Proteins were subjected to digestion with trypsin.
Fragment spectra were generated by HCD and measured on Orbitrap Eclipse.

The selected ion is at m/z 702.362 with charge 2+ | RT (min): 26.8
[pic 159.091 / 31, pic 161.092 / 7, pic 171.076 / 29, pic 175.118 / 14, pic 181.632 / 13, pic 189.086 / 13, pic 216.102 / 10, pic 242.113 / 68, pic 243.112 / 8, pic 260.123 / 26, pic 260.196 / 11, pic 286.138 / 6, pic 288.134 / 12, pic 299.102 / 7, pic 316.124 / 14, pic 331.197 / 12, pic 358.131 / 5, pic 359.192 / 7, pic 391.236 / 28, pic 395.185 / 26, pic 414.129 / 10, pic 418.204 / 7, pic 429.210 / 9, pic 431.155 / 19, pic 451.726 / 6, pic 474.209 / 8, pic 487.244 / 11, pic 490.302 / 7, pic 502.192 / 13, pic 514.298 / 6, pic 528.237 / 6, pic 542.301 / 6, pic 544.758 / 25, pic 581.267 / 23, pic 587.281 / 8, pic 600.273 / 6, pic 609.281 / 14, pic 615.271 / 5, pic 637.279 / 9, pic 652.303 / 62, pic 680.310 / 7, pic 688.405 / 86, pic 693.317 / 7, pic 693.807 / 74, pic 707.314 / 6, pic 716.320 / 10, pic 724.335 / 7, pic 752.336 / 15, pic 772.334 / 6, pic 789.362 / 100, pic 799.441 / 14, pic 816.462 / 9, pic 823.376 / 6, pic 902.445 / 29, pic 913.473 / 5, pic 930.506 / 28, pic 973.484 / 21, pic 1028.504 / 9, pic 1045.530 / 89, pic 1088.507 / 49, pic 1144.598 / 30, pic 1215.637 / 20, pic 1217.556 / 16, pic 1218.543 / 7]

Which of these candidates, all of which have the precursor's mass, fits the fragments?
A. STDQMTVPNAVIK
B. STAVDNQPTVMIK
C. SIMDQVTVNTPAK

The peptide is STAVDNQPTVMIK (B).

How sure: 99%
Marked peaks:
m/z 161.092: a2
m/z 171.076: b2-H2O
m/z 189.086: b2
m/z 242.113: b3-H2O
m/z 260.123: b3
m/z 260.196: y2
m/z 286.138: internal-AVD
m/z 331.197: a4
m/z 358.131: internal-DNQ
m/z 359.192: b4
m/z 391.236: y3
m/z 490.302: y4
m/z 542.301: internal-PTVMI
m/z 688.405: y6
m/z 716.320: b7
m/z 799.441: y7-NH3
m/z 816.462: y7
m/z 913.473: y8-NH3
m/z 930.506: y8
m/z 1028.504: y9-NH3
m/z 1045.530: y9
m/z 1144.598: y10
m/z 1215.637: y11